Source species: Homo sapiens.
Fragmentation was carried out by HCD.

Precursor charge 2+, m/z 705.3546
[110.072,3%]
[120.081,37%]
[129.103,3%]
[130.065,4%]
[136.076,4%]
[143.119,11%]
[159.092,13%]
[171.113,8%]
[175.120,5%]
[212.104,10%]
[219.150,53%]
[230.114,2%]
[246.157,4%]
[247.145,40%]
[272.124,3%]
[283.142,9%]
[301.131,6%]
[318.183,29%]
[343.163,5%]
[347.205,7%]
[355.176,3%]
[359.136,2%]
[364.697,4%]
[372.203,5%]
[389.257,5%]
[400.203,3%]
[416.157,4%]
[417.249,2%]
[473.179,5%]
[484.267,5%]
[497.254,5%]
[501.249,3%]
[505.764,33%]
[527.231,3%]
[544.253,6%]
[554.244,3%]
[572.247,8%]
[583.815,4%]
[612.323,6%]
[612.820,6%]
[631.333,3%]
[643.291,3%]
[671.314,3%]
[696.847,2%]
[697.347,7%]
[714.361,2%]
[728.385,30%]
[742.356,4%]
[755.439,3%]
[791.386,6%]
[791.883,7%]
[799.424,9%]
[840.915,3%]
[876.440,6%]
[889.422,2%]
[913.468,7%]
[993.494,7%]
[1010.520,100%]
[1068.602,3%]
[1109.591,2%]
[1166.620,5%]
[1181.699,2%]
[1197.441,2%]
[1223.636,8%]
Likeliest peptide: WGGVPNAPFHTAR (probable, 90%)
Mods: none
Calculated mass: 1408.7000 Da
Precursor error: -3.8 ppm
Residues the ladder does not order: none
Identified fragments: [(110.072, "Imm-H"), (120.081, "Imm-F"), (159.092, "Imm-W"), (175.120, "y1"), (212.104, "internal-PN"), (246.157, "y2"), (283.142, "internal-PNA"), (301.131, "b3"), (347.205, "y3"), (364.697, "y6^2+"), (372.203, "a4"), (400.203, "b4"), (484.267, "y4"), (497.254, "b5"), (505.764, "y9^2+"), (583.815, "y11^2+"), (612.323, "y12^2+"), (612.820, "y12^2+ M+1"), (631.333, "y5"), (696.847, "parent-17^2+"), (728.385, "y6"), (799.424, "y7"), (913.468, "y8"), (993.494, "y9-17"), (1010.520, "y9"), (1109.591, "y10"), (1166.620, "y11"), (1223.636, "y12")]